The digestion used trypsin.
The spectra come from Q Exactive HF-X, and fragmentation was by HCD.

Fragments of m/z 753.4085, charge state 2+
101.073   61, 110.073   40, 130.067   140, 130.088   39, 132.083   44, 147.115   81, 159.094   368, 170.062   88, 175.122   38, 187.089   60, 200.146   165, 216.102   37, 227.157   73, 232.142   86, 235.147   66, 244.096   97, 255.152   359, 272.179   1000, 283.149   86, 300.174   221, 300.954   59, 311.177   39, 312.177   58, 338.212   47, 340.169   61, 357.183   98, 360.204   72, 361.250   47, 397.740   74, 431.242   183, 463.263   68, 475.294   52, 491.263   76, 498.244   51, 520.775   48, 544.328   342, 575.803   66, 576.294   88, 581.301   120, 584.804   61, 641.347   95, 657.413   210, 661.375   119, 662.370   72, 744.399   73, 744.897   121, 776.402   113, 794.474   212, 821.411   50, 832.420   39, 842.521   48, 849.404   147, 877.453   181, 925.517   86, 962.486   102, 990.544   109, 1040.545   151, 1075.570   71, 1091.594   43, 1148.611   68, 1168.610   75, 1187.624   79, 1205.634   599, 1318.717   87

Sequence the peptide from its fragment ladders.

The precursor's neutral mass is 1504.802 Da, given m/z 753.4085 and charge 2+.

The y series is read from the C-terminus and starts from water plus a proton (19.018):
y1 175.122: +156.104 = R
y2 232.142: +57.020 = G
y3 360.204: +128.062 = Q
y4 431.242: +71.038 = A
y5 544.328: +113.086 = L/I
y6 657.413: +113.085 = L/I
y7 794.474: +137.061 = H
y8 925.517: +131.043 = M
y9 1040.545: +115.028 = D
y10 1168.610: +128.065 = Q
Spacing between the final y ion and MH+: 337.20 = a gap that this step does not resolve

Start at 1.007 (a proton) and follow the b series from the N-terminus:
b? 338.212: +337.205 = a gap that this step does not resolve
b? 581.301: +243.089 = a gap (could be D + Q, or E + N, or G + W, in either order)
b? 849.404: +268.103 = a gap (could be H + M, in either order)
b? 962.486: +113.082 = L/I
b? 1075.570: +113.084 = L/I

These singly charged ions give only part of the sequence: [gap 337.205]QDMHLLAQGR. I and L are not distinguished.

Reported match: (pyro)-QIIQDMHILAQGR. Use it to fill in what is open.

- (pyro)-QII: calculated 337.200, observed 337.205
Total: 1504.782 Da calculated, 1504.802 Da from the precursor.

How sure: 99%
Peak labels:
175.122,y(1) +R
232.142,y(2) +G
360.204,y(3) +Q
431.242,y(4) +A
544.328,y(5) +L
657.413,y(6) +I
794.474,y(7) +H
397.740,y(7)^2
925.517,y(8) +M
463.263,y(8)^2
1040.545,y(9) +D
520.775,y(9)^2
1168.610,y(10) +Q
584.804,y(10)^2
641.347,y(11)^2 +I
338.212,b(3) +(pyro)-QII
581.301,b(5) +QD
849.404,b(7) +MH
962.486,b(8) +I
1075.570,b(9) +L
575.803,y(10)-H2O^2
576.294,y(10)-NH3^2
821.411,a(7)
744.399,parent-H2O^2
744.897,parent-NH3^2
357.183,int. IQD
101.073,Q immonium
110.073,H immonium